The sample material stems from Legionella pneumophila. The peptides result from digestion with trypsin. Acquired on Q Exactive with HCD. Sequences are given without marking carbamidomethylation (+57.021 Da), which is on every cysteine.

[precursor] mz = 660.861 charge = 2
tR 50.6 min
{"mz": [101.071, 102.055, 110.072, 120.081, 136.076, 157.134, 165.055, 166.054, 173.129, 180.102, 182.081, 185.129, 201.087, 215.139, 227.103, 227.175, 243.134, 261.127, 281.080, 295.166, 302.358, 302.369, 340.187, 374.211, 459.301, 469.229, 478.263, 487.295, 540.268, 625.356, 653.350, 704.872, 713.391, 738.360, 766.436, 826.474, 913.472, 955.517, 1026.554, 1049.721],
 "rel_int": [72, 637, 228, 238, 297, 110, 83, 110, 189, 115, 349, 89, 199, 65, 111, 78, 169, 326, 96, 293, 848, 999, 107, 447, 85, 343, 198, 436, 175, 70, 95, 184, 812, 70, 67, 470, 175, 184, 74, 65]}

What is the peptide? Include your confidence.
{"LM[Oxidation]LLPEIEALY": "99%"}

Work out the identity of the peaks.
ion	m/z
imm E	102.055
imm Y	136.076
y1	182.081
b2	261.127
y2	295.166
internal LPE	340.187
b3	374.211
a4	459.301
internal PEIE	469.229
b4	487.295
internal PEIEA	540.268
internal PEIEAL	653.350
b6	713.391
b7	826.474
b8	955.517
b9	1026.554